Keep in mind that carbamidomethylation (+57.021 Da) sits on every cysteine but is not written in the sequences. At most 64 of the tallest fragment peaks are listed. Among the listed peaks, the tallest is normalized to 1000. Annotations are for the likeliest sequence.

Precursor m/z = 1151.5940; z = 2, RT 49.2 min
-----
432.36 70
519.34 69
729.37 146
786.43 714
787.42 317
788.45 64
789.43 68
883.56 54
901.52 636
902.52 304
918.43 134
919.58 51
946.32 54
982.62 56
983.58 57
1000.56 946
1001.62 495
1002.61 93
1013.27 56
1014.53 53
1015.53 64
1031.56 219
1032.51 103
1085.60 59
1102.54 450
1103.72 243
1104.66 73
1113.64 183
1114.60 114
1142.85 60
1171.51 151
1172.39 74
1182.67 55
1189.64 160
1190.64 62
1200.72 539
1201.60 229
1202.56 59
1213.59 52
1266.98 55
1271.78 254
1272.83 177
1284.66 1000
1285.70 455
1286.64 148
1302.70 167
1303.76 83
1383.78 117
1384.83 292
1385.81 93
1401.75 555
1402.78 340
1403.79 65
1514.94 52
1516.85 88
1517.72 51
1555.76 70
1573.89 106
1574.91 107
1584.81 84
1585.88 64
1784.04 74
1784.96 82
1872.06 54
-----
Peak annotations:
| m/z | ion |
|---|---|
| 432.36 | y4 |
| 519.34 | y5 |
| 729.37 | y7 |
| 786.43 | y8 |
| 787.42 | y8 isotope |
| 789.43 | b7 |
| 883.56 | y9-H2O |
| 901.52 | y9 |
| 902.52 | y9 isotope |
| 918.43 | b8 |
| 919.58 | b8 isotope |
| 982.62 | y10-H2O |
| 983.58 | y10-NH3 |
| 1000.56 | y10 |
| 1001.62 | y10 isotope |
| 1014.53 | b9-NH3 |
| 1031.56 | b9 |
| 1032.51 | b9 isotope |
| 1085.60 | b10-NH3 |
| 1102.54 | b10 |
| 1103.72 | b10 isotope |
| 1113.64 | y11 |
| 1114.60 | y11 isotope |
| 1142.85 | prec-H2O++ |
| 1171.51 | b11-H2O |
| 1172.39 | b11-H2O isotope |
| 1182.67 | y12-H2O |
| 1189.64 | b11 |
| 1190.64 | b11 isotope |
| 1200.72 | y12 |
| 1201.60 | y12 isotope |
| 1271.78 | y13 |
| 1272.83 | y13 isotope |
| 1284.66 | b12-H2O |
| 1285.70 | b12-H2O isotope |
| 1302.70 | b12 |
| 1303.76 | b12 isotope |
| 1383.78 | b13-H2O |
| 1384.83 | y14 |
| 1385.81 | y14 isotope |
| 1401.75 | b13 |
| 1402.78 | b13 isotope |
| 1516.85 | b14 |
| 1517.72 | b14 isotope |
| 1555.76 | b15-H2O |
| 1573.89 | b15 |
| 1574.91 | b15 isotope |
| 1584.81 | y16 |
| 1585.88 | y16 isotope |
| 1784.04 | b17 |
| 1784.96 | b17 isotope |
Candidate: DFNEVIAEIASIVDGPISGEVK
P(correct): 99%
Modified residues: none | Elemental formula: C102H164N24O36 | Theoretical neutral mass: 2301.1740 Da | Error: -0.2 ppm | Share of listed intensity explained: 93% | Bond coverage: 12 of 21 | Source protein: Probable transaldolase (tal, A0A6N3B3T4) | Taxon: Eubacterium limosum | Neutral mass: 2301.173 Da | Residues whose order the peaks leave open: D1-I6, P16-I17, G19-K22

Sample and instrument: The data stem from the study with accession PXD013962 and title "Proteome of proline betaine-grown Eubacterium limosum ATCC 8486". Species: Eubacterium limosum. The study asks which enzymes let the human gut acetogen Eubacterium limosum demethylate proline betaine to N-methyl proline. Cells grown on defined medium with proline betaine were profiled by proteomics, and the proteomes were compared with lactate-grown cells to find the proline betaine:tetrahydrofolate methyltransferase system. Sample conditions: strain: ATCC 8486; material: cells; medium: defined medium with 50 mM proline betaine; treatment: growth substrate proline betaine. Enzymatic digestion was performed using trypsin. Instrument: Orbitrap Fusion. Low-resolution MS/MS; allow 0.5 m/z on fragment masses.